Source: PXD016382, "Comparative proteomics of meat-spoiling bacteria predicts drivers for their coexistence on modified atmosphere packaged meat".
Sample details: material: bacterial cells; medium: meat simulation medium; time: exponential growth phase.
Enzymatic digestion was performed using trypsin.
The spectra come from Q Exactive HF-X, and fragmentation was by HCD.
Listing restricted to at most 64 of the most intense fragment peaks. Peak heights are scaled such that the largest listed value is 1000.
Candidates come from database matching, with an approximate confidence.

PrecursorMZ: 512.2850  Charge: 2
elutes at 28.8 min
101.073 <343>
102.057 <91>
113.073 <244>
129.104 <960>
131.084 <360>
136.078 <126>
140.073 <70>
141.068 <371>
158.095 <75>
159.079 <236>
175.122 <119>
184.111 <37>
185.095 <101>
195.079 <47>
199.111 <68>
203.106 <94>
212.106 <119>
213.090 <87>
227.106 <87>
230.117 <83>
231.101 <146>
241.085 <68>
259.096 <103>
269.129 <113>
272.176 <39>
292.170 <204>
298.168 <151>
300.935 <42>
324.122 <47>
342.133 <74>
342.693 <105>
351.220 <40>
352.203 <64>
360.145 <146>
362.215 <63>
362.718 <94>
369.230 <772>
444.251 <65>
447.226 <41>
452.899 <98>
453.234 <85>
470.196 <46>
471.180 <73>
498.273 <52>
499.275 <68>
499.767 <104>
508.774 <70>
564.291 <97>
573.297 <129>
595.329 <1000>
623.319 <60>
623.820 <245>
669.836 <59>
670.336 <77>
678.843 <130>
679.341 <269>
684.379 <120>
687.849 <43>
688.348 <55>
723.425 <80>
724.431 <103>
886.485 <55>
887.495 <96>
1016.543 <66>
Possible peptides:
- EPLPQNTPK - 85%
- another sequence or form - 15%
Mods: none; Mass error: +15.4 ppm; Explained intensity: 8%; Cleavages seen: 3 of 8; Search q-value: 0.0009; Residues the ladder does not order: E1-P2, P4-N6, T7-K9
Fragment matches:
ion	m/z
a1	102.057
a2	199.111
b2	227.106
y6²⁺	342.693
b6	679.341
y6	684.379